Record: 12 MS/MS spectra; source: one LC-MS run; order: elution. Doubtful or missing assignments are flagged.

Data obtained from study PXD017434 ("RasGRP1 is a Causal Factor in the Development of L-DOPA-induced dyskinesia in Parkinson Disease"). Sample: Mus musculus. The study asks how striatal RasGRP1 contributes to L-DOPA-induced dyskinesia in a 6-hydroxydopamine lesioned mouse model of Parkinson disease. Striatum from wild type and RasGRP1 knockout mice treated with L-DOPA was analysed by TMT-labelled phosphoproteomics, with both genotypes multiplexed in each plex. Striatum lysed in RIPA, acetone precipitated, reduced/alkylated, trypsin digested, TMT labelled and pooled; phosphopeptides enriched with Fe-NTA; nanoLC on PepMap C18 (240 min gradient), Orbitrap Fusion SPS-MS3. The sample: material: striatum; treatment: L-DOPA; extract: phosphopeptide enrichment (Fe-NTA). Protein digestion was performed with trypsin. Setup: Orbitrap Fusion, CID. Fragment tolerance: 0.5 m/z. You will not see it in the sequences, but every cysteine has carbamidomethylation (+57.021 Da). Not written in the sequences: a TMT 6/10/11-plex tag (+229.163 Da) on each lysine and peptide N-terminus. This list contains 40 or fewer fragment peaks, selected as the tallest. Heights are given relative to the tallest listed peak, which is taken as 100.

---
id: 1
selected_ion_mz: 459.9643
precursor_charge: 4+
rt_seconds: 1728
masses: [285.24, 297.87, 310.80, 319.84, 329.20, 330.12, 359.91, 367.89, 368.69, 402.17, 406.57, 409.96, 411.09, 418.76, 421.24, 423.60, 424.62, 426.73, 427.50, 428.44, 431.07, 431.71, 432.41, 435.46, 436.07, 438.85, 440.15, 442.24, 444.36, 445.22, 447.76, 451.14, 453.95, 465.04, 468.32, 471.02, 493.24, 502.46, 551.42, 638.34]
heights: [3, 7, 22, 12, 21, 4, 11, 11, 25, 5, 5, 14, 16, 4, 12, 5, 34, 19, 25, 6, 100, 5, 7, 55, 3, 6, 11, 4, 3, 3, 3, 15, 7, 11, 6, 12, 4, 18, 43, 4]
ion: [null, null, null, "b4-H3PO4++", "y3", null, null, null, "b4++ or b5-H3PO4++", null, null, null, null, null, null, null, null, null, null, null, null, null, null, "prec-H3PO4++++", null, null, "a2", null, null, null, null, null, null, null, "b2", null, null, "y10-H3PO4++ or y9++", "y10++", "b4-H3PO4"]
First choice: THTS(+79.97)PPRAPSS(+79.97)PGR
Estimated confidence: 70%
Could also be: THTS(+79.97)PPRAPS(+79.97)SPGR (10%); THT(+79.97)SPPRAPSS(+79.97)PGR (5%)
The site of the modification is ambiguous.
Organism: Mus musculus

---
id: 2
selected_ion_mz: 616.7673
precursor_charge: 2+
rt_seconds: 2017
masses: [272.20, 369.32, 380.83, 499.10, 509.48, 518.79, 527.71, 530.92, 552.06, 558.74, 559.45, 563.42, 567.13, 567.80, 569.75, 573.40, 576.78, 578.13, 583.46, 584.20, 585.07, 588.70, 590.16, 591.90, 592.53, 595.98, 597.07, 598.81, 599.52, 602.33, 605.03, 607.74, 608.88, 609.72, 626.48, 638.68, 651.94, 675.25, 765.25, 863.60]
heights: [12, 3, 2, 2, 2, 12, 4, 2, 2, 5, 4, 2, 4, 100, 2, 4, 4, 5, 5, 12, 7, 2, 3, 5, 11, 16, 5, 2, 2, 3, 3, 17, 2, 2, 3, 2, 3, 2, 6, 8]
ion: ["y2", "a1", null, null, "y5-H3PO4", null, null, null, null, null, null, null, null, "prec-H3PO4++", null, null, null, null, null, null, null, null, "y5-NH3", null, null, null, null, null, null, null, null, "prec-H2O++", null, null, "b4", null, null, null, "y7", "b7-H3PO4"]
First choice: S(+79.97)ASAPAS(+79.97)PR
Estimated confidence: 70%
Could also be: SAS(+79.97)APAS(+79.97)PR (15%)
The site of the modification is ambiguous.
Organism: Mus musculus

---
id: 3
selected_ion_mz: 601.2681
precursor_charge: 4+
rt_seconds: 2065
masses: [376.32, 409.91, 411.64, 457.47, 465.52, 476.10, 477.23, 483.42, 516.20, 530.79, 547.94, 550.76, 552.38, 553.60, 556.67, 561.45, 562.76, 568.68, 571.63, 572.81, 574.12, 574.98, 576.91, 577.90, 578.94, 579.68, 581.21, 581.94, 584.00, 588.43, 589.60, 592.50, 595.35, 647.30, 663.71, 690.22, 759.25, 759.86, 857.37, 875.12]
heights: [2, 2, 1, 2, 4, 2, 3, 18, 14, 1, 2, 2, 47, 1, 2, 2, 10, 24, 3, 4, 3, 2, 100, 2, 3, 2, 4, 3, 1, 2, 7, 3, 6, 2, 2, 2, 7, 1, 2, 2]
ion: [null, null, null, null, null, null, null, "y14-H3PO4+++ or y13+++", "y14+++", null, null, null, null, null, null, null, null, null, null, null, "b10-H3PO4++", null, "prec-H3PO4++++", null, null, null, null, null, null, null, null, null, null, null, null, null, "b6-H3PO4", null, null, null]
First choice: GSNSDS(+79.97)PPGHPAPAPS(+79.97)PERR
Estimated confidence: 80%

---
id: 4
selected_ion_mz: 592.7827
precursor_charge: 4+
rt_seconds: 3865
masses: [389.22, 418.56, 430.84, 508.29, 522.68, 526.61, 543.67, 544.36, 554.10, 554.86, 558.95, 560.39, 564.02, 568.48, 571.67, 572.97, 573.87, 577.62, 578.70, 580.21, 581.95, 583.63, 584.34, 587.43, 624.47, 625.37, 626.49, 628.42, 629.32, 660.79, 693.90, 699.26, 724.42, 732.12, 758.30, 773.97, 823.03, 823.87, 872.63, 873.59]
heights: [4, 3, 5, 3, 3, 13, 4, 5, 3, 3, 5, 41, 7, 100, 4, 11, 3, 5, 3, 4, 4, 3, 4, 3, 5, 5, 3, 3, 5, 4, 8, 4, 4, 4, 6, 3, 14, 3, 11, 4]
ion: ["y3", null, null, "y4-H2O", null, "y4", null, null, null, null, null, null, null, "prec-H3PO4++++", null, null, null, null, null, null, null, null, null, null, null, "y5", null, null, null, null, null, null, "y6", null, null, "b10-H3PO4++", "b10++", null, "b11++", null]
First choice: SAKDS(+79.97)DDEEEVVHVDR
Estimated confidence: 90%
Could also be: S(+79.97)AKDSDDEEEVVHVDR (10%)
The site of the modification is ambiguous.
Theoretical neutral mass: 2367.0997 Da; Organism: Mus musculus

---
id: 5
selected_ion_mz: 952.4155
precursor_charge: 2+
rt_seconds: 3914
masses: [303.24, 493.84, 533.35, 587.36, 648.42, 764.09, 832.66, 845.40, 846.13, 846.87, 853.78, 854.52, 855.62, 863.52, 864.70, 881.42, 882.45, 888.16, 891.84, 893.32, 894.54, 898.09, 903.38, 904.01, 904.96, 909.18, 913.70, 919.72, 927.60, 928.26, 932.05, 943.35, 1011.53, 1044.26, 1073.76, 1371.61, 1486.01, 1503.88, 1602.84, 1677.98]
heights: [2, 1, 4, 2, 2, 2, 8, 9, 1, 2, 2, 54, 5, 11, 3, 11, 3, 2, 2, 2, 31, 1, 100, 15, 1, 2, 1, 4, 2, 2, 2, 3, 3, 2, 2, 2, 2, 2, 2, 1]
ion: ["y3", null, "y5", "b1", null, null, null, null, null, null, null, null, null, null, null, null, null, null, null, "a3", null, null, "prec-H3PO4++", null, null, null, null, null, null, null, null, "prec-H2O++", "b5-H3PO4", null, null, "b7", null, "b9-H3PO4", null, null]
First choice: KS(+79.97)S(+79.97)TSFDDDAGR
Estimated confidence: 30%
Could also be: KS(+79.97)ST(+79.97)SFDDDAGR (25%); KSS(+79.97)T(+79.97)SFDDDAGR (15%); KS(+79.97)STS(+79.97)FDDDAGR (10%)
The site of the modification is ambiguous.

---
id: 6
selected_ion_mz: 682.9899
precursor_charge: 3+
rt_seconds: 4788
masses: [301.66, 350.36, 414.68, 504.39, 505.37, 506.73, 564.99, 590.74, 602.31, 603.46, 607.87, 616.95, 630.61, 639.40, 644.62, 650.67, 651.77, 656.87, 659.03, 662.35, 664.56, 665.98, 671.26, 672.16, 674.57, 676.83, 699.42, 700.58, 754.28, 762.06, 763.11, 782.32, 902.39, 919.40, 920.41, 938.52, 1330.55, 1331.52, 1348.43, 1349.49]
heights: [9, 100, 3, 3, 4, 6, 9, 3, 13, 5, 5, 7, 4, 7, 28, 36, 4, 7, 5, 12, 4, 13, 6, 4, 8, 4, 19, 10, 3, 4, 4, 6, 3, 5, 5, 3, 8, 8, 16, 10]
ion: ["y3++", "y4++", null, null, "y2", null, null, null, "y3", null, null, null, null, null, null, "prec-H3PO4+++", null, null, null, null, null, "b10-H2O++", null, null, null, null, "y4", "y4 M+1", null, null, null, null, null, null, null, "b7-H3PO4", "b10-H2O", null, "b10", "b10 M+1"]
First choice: GTSQVS(+79.97)S(+79.97)PSQPPEK
Estimated confidence: 30%
Could also be: GTS(+79.97)QVSS(+79.97)PSQPPEK (25%); GT(+79.97)SQVSS(+79.97)PSQPPEK (15%); GTS(+79.97)QVS(+79.97)SPSQPPEK (5%)
The site of the modification is ambiguous.

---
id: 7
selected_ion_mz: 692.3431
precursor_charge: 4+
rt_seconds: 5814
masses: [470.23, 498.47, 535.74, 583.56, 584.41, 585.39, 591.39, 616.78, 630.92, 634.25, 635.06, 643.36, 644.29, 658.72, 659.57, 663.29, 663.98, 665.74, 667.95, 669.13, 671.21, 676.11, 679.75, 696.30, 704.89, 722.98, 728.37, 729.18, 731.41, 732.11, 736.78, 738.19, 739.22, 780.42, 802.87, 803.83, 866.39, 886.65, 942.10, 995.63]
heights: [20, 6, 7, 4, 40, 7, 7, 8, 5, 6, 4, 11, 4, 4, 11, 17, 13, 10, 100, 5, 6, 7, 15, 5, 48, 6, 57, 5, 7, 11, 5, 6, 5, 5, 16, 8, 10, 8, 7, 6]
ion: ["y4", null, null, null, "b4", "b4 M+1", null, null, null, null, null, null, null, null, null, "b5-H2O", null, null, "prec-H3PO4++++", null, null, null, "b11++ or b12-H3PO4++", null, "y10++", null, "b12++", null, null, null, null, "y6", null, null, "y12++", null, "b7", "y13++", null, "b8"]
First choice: VPSAPGQES(+79.97)PVPDTKST(+79.97)PPTR
Estimated confidence: 70%
Could also be: VPSAPGQES(+79.97)PVPDTKS(+79.97)TPPTR (15%); VPSAPGQES(+79.97)PVPDT(+79.97)KSTPPTR (5%)
The site of the modification is ambiguous.
Organism: Mus musculus

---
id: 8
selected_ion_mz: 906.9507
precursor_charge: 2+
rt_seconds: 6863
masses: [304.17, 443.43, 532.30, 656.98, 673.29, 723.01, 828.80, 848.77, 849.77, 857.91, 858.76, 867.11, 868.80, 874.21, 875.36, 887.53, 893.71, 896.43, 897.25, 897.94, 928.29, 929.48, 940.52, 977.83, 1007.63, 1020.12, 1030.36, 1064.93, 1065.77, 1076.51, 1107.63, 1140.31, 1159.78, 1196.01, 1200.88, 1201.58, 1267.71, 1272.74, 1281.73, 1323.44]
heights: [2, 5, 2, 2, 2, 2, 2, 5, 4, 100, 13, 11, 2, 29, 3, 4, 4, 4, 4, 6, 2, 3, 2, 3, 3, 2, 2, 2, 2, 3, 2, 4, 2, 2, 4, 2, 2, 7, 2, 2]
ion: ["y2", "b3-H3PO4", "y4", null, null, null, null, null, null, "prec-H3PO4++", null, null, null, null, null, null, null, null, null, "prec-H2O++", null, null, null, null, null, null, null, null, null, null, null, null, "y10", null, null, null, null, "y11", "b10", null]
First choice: SGS(+79.97)IEQASLVVEER
Estimated confidence: 60%
Could also be: S(+79.97)GSIEQASLVVEER (30%)
The site of the modification is ambiguous.
Organism: Mus musculus

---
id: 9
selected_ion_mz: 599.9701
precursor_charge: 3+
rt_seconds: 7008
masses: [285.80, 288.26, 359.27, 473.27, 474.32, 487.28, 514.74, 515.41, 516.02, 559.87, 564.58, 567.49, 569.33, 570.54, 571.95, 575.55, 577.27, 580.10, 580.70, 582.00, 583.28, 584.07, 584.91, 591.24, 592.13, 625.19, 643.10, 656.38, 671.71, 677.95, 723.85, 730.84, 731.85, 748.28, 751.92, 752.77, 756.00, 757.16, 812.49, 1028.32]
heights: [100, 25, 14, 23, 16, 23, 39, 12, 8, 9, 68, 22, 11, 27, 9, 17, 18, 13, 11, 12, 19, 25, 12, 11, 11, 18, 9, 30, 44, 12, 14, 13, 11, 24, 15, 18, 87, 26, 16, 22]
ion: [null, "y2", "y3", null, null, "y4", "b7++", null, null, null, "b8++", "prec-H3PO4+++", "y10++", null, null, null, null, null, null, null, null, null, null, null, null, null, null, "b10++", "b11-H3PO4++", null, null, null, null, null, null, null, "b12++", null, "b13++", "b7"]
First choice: TDSQS(+79.97)EAVAIQAIR
Estimated confidence: 75%
Could also be: TDS(+79.97)QSEAVAIQAIR (15%); T(+79.97)DSQSEAVAIQAIR (10%)
The site of the modification is ambiguous.
Organism: Mus musculus

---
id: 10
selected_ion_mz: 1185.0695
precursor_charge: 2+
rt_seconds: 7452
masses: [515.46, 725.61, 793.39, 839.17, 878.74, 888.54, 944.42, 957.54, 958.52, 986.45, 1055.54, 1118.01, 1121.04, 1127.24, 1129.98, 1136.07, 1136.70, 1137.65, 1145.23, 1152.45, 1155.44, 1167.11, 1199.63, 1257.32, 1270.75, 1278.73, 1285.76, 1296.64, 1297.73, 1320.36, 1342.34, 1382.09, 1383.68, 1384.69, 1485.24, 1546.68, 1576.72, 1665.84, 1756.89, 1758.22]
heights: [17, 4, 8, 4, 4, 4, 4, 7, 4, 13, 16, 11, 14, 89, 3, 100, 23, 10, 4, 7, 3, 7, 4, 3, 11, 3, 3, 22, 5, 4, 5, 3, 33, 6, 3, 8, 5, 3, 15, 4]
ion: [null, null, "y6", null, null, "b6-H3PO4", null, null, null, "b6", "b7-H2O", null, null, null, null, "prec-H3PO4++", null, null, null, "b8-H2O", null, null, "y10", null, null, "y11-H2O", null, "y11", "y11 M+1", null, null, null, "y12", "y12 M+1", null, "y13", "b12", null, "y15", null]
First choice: ESS(+79.97)PLYSPGFSDSTSAAK
Estimated confidence: 80%
Could also be: ES(+79.97)SPLYSPGFSDSTSAAK (10%)
The site of the modification is ambiguous.
Organism: Mus musculus

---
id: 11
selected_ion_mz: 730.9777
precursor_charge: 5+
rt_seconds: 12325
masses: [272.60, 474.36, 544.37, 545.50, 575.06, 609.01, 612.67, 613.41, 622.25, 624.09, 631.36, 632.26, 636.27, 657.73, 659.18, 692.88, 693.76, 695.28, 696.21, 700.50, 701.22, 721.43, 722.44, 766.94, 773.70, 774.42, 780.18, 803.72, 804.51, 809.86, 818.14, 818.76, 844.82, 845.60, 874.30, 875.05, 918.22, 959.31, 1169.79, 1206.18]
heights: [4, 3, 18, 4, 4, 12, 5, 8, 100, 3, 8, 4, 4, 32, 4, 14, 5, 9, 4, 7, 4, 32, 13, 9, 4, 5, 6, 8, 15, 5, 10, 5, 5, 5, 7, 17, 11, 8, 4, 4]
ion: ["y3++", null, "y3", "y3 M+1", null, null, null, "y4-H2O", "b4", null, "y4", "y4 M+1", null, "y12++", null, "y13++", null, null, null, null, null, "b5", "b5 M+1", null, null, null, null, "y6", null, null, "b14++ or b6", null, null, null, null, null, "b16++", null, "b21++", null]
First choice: GAS(+79.97)PVPESSLTADLLSVDAFAAPSPASTASPAK
Estimated confidence: 50%
Could also be: GASPVPESSLTADLLS(+79.97)VDAFAAPSPASTASPAK (10%); GASPVPESS(+79.97)LTADLLSVDAFAAPSPASTASPAK (10%); GASPVPES(+79.97)SLTADLLSVDAFAAPSPASTASPAK (10%)
The site of the modification is ambiguous.

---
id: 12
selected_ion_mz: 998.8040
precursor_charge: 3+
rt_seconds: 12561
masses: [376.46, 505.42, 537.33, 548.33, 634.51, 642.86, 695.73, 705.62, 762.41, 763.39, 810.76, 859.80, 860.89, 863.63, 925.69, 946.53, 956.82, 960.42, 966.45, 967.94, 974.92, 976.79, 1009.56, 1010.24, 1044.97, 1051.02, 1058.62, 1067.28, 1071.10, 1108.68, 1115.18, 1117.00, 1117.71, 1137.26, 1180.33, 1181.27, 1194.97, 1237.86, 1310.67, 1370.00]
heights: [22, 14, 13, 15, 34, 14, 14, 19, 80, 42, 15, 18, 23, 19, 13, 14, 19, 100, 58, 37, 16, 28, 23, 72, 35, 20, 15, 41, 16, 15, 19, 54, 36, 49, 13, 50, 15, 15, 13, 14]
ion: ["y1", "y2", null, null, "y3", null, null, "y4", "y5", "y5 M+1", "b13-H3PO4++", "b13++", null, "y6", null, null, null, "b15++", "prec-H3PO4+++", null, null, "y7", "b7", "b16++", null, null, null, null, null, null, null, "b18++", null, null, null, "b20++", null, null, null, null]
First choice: YVEDTDGSS(+79.97)PEDLMAVLTGAEEK
Estimated confidence: 70%
Could also be: YVEDTDGS(+79.97)SPEDLMAVLTGAEEK (15%)
The site of the modification is ambiguous.
Organism: Mus musculus